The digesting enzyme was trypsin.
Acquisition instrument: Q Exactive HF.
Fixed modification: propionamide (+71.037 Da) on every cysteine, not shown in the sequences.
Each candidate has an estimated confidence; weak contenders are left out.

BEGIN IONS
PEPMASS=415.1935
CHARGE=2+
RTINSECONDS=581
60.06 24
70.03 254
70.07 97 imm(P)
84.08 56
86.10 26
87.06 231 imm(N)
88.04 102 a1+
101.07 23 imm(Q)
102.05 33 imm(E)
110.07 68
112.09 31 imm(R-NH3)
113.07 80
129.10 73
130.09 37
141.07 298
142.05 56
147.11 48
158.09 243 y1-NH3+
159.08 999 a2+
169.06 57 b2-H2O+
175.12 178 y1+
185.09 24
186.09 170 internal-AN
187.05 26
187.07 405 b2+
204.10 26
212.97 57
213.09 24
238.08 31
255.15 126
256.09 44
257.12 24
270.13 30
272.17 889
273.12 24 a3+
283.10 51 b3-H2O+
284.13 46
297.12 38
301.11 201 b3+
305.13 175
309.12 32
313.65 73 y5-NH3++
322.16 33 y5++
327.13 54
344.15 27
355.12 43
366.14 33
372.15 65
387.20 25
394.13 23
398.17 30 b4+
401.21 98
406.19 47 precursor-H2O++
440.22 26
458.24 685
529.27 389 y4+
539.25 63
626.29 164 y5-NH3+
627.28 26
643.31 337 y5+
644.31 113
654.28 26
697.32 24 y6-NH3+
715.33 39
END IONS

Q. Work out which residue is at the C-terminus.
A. Arginine, i.e. R.

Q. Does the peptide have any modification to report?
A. No, none.

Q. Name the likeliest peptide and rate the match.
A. DANPQER (0.85)